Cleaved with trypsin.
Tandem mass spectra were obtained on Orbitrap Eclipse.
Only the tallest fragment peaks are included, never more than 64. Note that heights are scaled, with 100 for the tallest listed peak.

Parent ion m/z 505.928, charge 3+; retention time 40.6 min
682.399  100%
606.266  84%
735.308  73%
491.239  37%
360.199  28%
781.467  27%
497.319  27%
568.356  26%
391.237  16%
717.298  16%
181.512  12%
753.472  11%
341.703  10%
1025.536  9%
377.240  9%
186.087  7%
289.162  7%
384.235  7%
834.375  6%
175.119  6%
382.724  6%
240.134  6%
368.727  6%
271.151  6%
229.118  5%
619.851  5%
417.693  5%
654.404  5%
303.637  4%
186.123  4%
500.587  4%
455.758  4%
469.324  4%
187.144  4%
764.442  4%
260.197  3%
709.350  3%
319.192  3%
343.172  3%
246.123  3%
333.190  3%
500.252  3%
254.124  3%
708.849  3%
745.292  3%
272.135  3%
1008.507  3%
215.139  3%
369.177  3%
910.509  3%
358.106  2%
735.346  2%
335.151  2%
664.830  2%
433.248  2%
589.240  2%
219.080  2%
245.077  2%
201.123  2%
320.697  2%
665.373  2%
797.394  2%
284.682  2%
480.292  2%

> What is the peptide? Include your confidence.
NRIIANVEDMANR
Certainty: 0.99

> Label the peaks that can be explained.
{"175.119": "y1", "186.087": "int AN", "201.123": "int VE-CO", "229.118": "int VE", "245.077": "int ED", "246.123": "y4++", "254.124": "b2-NH3", "271.151": "b2", "272.135": "y2-NH3", "284.682": "b5++", "289.162": "y2", "303.637": "y5++", "333.190": "b6-NH3++", "341.703": "b6++", "343.172": "y3-NH3", "360.199": "y3", "382.724": "b7-NH3++", "384.235": "b3", "391.237": "b7++", "417.693": "y7++", "455.758": "b8++", "469.324": "a4", "480.292": "b4-NH3", "491.239": "y4", "497.319": "b4", "500.252": "prec-NH3+++", "500.587": "prec-NH3+++ isotope", "568.356": "b5", "589.240": "y5-NH3", "606.266": "y5", "654.404": "a6", "665.373": "b6-NH3", "682.399": "b6", "717.298": "y6-H2O", "735.308": "y6", "753.472": "a7", "764.442": "b7-NH3", "781.467": "b7", "834.375": "y7", "910.509": "b8", "1008.507": "b9-NH3", "1025.536": "b9"}